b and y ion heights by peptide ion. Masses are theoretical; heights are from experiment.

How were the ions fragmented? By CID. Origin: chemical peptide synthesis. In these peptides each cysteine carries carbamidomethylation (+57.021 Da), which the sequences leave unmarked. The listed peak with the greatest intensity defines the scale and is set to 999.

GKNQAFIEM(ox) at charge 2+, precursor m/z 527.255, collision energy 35
166.053 190 y1
186.124 20 b2
295.096 370 y2
300.167 20 b3
380.211 30 b7^2+
408.180 490 y3
428.225 110 b4
444.732 70 b8^2+
498.745 350 y8^2+
499.262 909 b5
555.248 320 y4
626.285 150 y5
646.331 559 b6
754.344 30 y6
759.415 999 b7
868.387 50 y7
888.457 619 b8

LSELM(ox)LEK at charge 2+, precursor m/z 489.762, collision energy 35
147.113 50 y1
201.123 290 b2
276.155 60 y2
330.166 70 b3
389.239 200 y3
433.220 100 y7^2+
443.250 60 b4
536.275 180 y4
590.285 50 b5
649.359 390 y5
703.370 40 b6
778.401 999 y6
832.412 140 b7
865.434 490 y7

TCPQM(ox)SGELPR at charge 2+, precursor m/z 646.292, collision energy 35
262.086 90 b2
272.172 40 y2
385.256 40 y3
515.753 999 y9^2+
571.320 30 y5
595.768 40 y10^2+
634.232 20 b5
658.352 30 y6
805.387 40 y7
907.328 20 b8
1020.412 40 b9
1030.499 519 y9

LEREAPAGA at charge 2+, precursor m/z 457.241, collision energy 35
147.076 170 y2
218.114 40 y3
243.134 60 b2
315.166 809 y4
348.687 110 b6^2+
384.206 330 b7^2+
386.203 40 y5
399.235 150 b3
400.698 90 y8^2+
412.717 999 b8^2+
515.246 10 y6
528.278 40 b4
599.315 889 b5
671.347 140 y7
696.367 40 b6
767.405 649 b7
800.390 20 y8
824.426 40 b8